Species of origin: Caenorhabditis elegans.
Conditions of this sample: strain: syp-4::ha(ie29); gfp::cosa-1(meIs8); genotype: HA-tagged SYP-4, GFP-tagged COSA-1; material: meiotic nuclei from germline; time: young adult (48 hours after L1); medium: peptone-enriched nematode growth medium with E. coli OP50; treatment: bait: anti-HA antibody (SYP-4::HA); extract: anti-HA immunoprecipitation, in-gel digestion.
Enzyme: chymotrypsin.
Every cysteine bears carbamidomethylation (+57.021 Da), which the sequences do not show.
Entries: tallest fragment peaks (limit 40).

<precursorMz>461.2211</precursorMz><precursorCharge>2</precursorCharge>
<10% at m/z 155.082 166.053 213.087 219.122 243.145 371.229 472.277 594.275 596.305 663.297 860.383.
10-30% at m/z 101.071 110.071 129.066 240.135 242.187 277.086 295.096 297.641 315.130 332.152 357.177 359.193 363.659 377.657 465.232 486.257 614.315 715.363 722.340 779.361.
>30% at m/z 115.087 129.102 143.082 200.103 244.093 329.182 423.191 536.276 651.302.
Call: AAGADIKEM[Oxidation] [99%]
Formula: C37H64N10O15S; Precursor error: +0.3 ppm; Explained intensity: 70%; Cleavages seen: 7 of 8; Measured neutral mass: 920.428 Da; Specificity: one end was not made by the enzyme; Stretches of unproven order: none
Assigned peaks: y1 166.053, y2 295.096, y3 423.191, y4 536.276, y5 651.302, y6 722.340, y7 779.361, b2 143.082, b3 200.103, y2-H2O 277.086, y3-CH4SO 359.193, y4-CH4SO 472.277, y7-CH4SO 715.363, a2 115.087, AG-CO internal 101.071, AG internal 129.066, IK internal 242.187, GAD internal 244.093, AGAD internal 315.130, GADI internal 357.177, IKE internal 371.229, DIKE internal 486.257